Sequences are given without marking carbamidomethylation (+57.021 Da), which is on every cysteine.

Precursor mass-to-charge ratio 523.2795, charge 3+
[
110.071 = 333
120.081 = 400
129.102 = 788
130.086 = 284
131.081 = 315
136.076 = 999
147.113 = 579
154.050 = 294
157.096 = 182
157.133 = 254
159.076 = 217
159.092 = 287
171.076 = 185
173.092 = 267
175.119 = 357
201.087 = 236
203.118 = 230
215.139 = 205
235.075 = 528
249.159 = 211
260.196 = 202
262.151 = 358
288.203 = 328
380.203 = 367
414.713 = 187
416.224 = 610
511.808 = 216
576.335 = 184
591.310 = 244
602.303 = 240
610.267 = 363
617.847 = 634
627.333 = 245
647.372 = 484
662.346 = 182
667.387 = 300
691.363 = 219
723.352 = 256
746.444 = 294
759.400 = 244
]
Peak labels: 129.102 = y1-H2O, 130.086 = y1-NH3, 147.113 = y1, 171.076 = b2-CH4SO, 235.075 = b2, 260.196 = y2, 511.808 = y9 2+, 617.847 = y11 2+, 667.387 = y12 2+
Top hit: SM[Oxidation]VPDAPRNPQVIK
ID confidence: 90%
Calculated monoisotopic mass: 1566.8188 Da | Matched intensity: 28% | Bonds covered: 5 of 13

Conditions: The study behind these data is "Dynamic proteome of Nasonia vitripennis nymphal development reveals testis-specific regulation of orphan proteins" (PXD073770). The sample originates from Nasonia vitripennis. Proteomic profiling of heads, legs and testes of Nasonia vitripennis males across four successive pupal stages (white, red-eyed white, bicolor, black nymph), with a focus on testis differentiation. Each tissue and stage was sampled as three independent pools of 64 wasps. The sample was digested using trypsin. Recorded on Q Exactive HF.